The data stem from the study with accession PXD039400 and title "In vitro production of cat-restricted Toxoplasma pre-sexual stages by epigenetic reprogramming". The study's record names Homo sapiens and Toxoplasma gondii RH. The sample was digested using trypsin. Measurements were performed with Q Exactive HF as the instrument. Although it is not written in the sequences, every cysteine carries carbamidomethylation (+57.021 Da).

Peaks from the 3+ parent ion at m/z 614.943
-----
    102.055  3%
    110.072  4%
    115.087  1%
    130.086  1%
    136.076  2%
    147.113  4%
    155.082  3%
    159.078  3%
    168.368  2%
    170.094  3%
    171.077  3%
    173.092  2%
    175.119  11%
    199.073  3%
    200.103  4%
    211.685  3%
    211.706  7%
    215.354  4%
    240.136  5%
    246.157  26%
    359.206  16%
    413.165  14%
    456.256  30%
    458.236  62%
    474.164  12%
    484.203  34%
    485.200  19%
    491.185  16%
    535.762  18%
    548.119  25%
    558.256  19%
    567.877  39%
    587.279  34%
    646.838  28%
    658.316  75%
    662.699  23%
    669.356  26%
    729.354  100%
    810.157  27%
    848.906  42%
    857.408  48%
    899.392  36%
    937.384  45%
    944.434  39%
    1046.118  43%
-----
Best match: AGAPGEEASESGAAAEPDAR (90%)
Modifications: none; Theoretical neutral mass: 1841.8028 Da; Share of listed intensity explained: 43%; Backbone bonds with an ion: 8 of 19; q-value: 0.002; Order not fixed by the main ion series: A1-A3, P4-S11, G12-A13, P17-D18
Peak identities:
729.354 y(7)
658.316 y(6)
458.236 y(4)
857.408 y(9)
484.203 int(PGEEA)
587.279 y(5)
246.157 y(2)
413.165 int(PGEE)
175.119 y(1)
200.103 b(3)
155.082 int(PG)
102.055 immonium E
159.078 int(AS)